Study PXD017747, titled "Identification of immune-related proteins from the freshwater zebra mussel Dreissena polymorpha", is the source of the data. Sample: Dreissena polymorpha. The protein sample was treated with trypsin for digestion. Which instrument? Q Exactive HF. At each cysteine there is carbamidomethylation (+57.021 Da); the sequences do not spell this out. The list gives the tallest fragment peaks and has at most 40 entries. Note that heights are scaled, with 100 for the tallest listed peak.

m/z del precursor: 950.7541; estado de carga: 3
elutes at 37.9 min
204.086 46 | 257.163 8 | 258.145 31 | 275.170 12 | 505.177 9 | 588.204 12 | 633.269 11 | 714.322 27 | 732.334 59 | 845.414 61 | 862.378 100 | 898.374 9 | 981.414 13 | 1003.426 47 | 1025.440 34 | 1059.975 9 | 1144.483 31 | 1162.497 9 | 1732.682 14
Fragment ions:
257.163  y2-H2O
258.145  y2-NH3
275.170  y2
505.177  b5
633.269  b6
714.322  b7-H2O
732.334  b7
845.414  b8
862.378  y7
898.374  y16++
1003.426  y18++
1025.440  y8
1059.975  y19++
1144.483  y9-H2O
1162.497  y9
Candidate: AGTCDKVIPLGGQCGSSHYPNTCDQK
ID confidence: fairly confident, 90%
Lower-ranked matches: none found
Modified residues: only the fixed ones; Formula: C116H184N36O42S3; Precursor error: -4.4 ppm; Explained intensity: 84%; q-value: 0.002; Organism: Dreissena polymorpha; Precursor neutral mass: 2849.240 Da; Order not fixed by the main ion series: A1-D5, P9-L10, G11-S17, P20-D24, Q25-K26